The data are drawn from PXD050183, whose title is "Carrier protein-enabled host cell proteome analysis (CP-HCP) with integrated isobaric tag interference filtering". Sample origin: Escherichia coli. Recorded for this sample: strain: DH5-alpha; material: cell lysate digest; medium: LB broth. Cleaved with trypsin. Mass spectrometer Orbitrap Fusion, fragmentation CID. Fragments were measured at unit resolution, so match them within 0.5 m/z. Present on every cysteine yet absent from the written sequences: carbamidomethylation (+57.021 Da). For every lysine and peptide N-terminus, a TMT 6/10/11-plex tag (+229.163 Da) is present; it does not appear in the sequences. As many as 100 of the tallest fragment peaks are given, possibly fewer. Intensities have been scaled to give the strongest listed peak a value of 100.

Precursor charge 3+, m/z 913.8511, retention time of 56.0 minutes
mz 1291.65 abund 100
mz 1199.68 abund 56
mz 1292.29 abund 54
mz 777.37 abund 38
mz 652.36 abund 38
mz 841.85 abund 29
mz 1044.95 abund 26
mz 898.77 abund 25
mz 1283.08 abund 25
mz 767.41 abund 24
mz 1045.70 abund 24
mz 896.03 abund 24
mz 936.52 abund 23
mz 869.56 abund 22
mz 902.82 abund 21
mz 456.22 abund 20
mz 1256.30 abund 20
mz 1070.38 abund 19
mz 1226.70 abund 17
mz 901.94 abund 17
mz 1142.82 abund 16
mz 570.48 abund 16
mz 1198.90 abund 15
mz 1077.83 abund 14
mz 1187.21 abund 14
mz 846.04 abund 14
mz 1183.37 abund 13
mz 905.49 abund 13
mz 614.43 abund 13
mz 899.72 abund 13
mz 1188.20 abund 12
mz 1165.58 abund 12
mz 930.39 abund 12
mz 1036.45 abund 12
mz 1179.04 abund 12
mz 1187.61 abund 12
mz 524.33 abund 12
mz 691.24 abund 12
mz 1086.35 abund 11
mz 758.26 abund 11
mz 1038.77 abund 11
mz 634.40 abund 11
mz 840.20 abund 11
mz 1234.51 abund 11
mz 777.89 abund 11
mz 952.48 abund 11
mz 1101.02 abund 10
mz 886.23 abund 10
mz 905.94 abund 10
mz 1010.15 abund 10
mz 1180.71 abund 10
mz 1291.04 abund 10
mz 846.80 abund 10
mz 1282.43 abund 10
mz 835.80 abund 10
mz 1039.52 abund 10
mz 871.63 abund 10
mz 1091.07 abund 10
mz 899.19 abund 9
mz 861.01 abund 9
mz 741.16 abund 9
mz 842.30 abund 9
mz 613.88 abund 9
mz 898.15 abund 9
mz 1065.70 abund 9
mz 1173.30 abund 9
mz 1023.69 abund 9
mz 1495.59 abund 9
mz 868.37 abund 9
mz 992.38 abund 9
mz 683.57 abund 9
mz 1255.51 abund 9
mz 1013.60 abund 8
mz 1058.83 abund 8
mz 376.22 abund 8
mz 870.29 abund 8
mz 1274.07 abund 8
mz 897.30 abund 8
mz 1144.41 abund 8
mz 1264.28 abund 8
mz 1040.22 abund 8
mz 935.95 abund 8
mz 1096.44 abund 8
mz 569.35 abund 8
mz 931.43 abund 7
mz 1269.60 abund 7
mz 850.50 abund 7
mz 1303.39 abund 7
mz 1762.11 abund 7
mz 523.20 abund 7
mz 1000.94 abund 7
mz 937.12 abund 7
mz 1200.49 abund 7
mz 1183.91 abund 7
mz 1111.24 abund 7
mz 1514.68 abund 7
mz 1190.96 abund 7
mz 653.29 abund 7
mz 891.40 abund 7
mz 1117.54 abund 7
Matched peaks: [(376.22, "y1"), (456.22, "b2"), (523.20, "y2"), (569.35, "b3"), (613.88, "b7++"), (634.40, "y3-H2O"), (652.36, "y3"), (653.29, "y3 M+1"), (683.57, "b4"), (767.41, "y4"), (777.37, "b10++"), (841.85, "b11++"), (869.56, "b6"), (905.49, "b12++"), (930.39, "y5"), (931.43, "y5 M+1"), (935.95, "y11++"), (1000.94, "y12++"), (1044.95, "b14++"), (1086.35, "y14++"), (1142.82, "y15++"), (1187.61, "y7"), (1226.70, "b7")]
Best match: ILLNGEKPTQEQYDEFK [0.99]
Modified residues: only the fixed ones | Calculated mass: 2738.5099 Da | Precursor error: +7.9 ppm | Bonds covered: 13 of 16 | Protein: Citrate synthase (gltA, P0ABH7) | Neutral mass: 2738.531 Da | Cleavage: one end was not made by the enzyme